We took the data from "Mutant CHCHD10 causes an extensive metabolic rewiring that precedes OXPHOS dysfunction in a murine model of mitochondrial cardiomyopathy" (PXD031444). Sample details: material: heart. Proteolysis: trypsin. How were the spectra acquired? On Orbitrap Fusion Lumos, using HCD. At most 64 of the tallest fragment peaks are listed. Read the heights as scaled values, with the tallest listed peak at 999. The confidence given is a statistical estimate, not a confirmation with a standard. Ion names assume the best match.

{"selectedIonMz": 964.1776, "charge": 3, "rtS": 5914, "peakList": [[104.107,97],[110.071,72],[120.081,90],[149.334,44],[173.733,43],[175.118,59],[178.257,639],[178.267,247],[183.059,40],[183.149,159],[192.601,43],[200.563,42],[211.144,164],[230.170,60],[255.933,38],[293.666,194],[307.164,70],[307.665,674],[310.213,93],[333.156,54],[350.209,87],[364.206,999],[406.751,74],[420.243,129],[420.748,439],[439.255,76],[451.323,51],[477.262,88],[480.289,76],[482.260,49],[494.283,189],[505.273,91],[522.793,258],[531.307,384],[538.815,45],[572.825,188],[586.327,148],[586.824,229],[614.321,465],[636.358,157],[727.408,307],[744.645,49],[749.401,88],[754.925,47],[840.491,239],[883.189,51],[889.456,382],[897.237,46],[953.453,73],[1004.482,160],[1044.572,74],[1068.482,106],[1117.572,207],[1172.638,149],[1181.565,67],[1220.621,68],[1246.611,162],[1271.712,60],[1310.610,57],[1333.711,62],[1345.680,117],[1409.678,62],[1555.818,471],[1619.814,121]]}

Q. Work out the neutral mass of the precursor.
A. The neutral mass is 2889.511 Da, from (m/z − 1.00728) × 3.

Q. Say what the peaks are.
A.
364.206 b_4++
307.665 b_3++
1555.818 y_14-CH4SO
614.321 b_3
420.748 b_5++
889.456 y_8-CH4SO
727.408 b_4
522.793 b_7++
840.491 b_5
586.824 b_8++
1117.572 y_10-CH4SO
494.283 b_6++
211.144 int(PL)
1246.611 y_11-CH4SO
1004.482 y_9-CH4SO
183.149 int(PL-CO)
636.358 b_9++
1172.638 b_8
586.327 a_3
420.243 b_1
1619.814 y_14
1345.680 y_12-CH4SO
1068.482 y_9
310.213 int(VPL)
505.273 y_4
120.081 imm. F
477.262 b_2
749.401 y_6
439.255 int(PLVE)
1044.572 b_7
953.453 y_8
110.071 imm. H
1181.565 y_10
1409.678 y_12
1271.712 b_9
175.118 y_1
1310.610 y_11
333.156 int(FGQ)

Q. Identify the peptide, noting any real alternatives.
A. [+304.2071]-DGHLLFGQVPLVEIDGM[+15.9949]MLTQTR [95%] or [+304.2071]-DGHLLFGQVPLVEIDGMM[+15.9949]LTQTR [5%]

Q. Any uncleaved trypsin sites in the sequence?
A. It has none.